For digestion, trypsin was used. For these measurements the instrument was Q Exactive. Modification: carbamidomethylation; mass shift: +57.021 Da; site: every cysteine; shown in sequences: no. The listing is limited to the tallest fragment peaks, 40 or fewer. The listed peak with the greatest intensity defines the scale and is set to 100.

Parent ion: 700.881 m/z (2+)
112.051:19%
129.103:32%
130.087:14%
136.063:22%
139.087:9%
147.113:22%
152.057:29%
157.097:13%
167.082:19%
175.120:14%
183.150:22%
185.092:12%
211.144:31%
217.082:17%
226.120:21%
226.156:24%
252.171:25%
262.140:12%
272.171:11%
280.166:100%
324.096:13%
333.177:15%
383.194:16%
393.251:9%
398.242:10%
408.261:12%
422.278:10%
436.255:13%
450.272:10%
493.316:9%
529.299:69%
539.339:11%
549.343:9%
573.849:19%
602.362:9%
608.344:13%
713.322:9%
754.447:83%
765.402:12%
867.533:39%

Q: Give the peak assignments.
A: y1 +K = 147.113 | y2 +D = 262.140 | y3 +A = 333.177 | y5 +PV = 529.299 | y7 +PK = 754.447 | y8 +I = 867.533 | y10²⁺ +PI = 539.339 | b2 +VG = 157.097 | b3 +S[+79.9663] = 324.096 | y1-NH3 = 130.087 | y11-H3PO4²⁺ = 573.849 | y12-H3PO4²⁺ = 602.362 | b2-H2O = 139.087 | b3-H3PO4 = 226.120 | b5-H3PO4 = 436.255 | b6-H3PO4 = 549.343 | a2 = 129.103 | PI-CO internal = 183.150 | PI internal = 211.144 | PK internal = 226.156 | PVAD internal = 383.194 | PKPV internal = 422.278 | PKPVA internal = 493.316 | PKPVAD internal = 608.344

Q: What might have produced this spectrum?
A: VGS[+79.9663]PIIPKPVADK
How sure: confident

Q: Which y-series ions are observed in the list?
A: y1, y2, y3, y5, y7, y8 and y10.

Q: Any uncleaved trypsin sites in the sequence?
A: None present.

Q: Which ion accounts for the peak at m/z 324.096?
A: The ion at m/z 324.096 is b3, corresponding to the first 3 residues (VGS), charge 1+.

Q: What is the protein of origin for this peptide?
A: 2-isopropylmalate synthase (leu-4, Q7SFM2), residues 583 to 595.